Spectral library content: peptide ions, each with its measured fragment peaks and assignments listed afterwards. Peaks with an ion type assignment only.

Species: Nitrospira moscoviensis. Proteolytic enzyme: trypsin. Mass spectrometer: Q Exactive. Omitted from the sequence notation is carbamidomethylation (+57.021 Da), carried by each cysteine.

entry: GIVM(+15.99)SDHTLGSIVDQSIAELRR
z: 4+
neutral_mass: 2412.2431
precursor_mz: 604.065
|| mass/charge || INTENSITY || label ||
|| 171.112 || 60 || b2 ||
|| 175.118 || 78 || y1 ||
|| 478.272 || 29 || y8-NH3^2 ||
|| 486.780 || 99 || y8^2 ||
|| 544.297 || 27 || y9^2 ||
|| 593.831 || 25 || y10^2 ||
|| 594.332 || 32 || y10^2 13C ||
|| 644.375 || 26 || y5 ||
|| 693.887 || 21 || y12^2 ||
|| 715.367 || 25 || y19^3 ||
|| 722.395 || 100 || y13^2 ||
|| 748.382 || 27 || y20^3 ||
|| 778.937 || 63 || y14^2 ||
|| 829.460 || 56 || y15^2 ||
|| 897.989 || 31 || y16^2 ||
Chance of being right: 99%

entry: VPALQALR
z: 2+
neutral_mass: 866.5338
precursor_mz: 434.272
|| mass/charge || INTENSITY || label ||
|| 70.066 || 100 || immonium P ||
|| 72.081 || 45 || immonium V ||
|| 86.097 || 10 || immonium L/I ||
|| 101.071 || 2 || immonium Q ||
|| 141.102 || 31 || internal PA-CO ||
|| 157.133 || 3 || internal AL-CO ||
|| 158.092 || 2 || y1-NH3 ||
|| 169.096 || 40 || internal PA ||
|| 169.133 || 14 || a2 ||
|| 175.118 || 13 || y1 ||
|| 185.128 || 2 || internal AL ||
|| 197.128 || 9 || b2 ||
|| 242.149 || 2 || internal LQ ||
|| 268.164 || 4 || b3 ||
|| 271.175 || 2 || y2-NH3 ||
|| 282.180 || 8 || internal PAL ||
|| 288.201 || 3 || y2 ||
|| 313.187 || 3 || internal ALQ ||
|| 359.238 || 11 || y3 ||
|| 376.226 || 1 || y7-NH3^2 ||
|| 384.222 || 2 || internal ALQA ||
|| 384.738 || 48 || y7^2 ||
|| 410.237 || 2 || internal PALQ ||
|| 470.270 || 3 || y4-NH3 ||
|| 487.296 || 22 || y4 ||
|| 583.352 || 1 || y5-NH3 ||
|| 600.380 || 37 || y5 ||
|| 654.385 || 1 || y6-NH3 ||
|| 671.417 || 45 || y6 ||
|| 768.468 || 14 || y7 ||
Chance of being right: 99%

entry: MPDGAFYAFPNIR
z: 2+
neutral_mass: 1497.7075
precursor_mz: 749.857
|| mass/charge || INTENSITY || label ||
|| 104.053 || 43 || immonium M ||
|| 120.080 || 100 || immonium F ||
|| 136.075 || 31 || immonium Y ||
|| 175.118 || 42 || y1 ||
|| 212.102 || 15 || internal PN ||
|| 213.084 || 31 || internal PD ||
|| 244.091 || 16 || internal DGA ||
|| 270.107 || 40 || internal PDG ||
|| 325.185 || 15 || internal PNI ||
|| 341.143 || 46 || internal PDGA ||
|| 344.125 || 17 || b3 ||
|| 401.147 || 14 || b4 ||
|| 482.271 || 29 || y4-NH3 ||
|| 499.295 || 43 || y4 ||
|| 646.367 || 31 || y5 ||
|| 717.398 || 51 || y6 ||
|| 880.461 || 70 || y7 ||
|| 1027.531 || 58 || y8 ||
|| 1098.555 || 12 || y9 ||
|| 1155.579 || 30 || y10 ||
|| 1270.610 || 31 || y11 ||
Chance of being right: 99%